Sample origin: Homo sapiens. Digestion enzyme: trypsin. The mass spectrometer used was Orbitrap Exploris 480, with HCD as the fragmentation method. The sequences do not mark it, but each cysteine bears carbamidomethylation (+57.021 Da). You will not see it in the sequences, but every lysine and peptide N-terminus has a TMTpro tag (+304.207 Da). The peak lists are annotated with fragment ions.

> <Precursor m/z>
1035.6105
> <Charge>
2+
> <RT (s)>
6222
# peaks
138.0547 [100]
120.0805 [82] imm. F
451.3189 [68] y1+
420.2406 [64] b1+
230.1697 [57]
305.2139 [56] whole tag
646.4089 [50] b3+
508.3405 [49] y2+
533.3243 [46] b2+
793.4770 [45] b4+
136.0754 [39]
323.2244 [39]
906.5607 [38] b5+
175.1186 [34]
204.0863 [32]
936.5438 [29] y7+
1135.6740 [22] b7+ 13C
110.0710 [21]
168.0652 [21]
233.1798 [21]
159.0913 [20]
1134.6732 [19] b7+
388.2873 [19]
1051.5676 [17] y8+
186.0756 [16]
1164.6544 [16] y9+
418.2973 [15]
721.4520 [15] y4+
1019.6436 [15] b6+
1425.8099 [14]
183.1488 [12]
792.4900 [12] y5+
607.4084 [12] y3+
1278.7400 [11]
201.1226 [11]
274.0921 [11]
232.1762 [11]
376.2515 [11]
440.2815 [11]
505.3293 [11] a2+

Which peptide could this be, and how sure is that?
DIIFLLDGSANVGK - 99%